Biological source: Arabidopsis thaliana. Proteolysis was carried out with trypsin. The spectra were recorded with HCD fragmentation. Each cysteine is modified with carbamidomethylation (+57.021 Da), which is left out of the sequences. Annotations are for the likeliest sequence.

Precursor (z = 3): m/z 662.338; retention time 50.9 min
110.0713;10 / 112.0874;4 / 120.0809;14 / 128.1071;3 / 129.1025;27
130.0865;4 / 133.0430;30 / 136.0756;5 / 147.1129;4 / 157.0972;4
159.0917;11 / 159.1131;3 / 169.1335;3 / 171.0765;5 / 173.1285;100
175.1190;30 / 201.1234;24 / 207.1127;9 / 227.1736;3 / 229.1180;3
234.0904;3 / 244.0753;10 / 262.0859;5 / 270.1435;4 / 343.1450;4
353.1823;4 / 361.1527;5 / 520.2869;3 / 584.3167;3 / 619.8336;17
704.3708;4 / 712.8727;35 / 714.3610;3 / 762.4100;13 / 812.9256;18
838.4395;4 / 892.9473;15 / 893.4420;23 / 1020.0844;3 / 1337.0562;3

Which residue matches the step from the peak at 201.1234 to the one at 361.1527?
The spacing comes out at 160.0293. That corresponds to cysteine (C) with carbamidomethylation, residue mass 160.0306.

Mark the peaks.
110.0713 is H immonium; 112.0874 is R-NH3 immonium; 133.0430 is C(cam) immonium; 159.0917 is W immonium; 173.1285 is a2; 175.1190 is y1; 201.1234 is b2; 234.0904 is CT-CO internal; 244.0753 is CT-H2O internal; 262.0859 is CT internal; 343.1450 is b3-H2O; 361.1527 is b3; 520.2869 is y8^2+; 584.3167 is y9^2+; 619.8336 is y10^2+; 712.8727 is y11^2+; 762.4100 is y12^2+; 812.9256 is y13^2+; 892.9473 is y14^2+; 893.4420 is y14^2+ iso1

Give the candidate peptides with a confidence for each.
SLCTVWAQHLSEELRR
Certainty: firm

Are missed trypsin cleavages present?
1 (after R15).

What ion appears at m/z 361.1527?
m/z 361.1527 is assigned as b3, that is, the first 3 residues (SLC), charge 1+.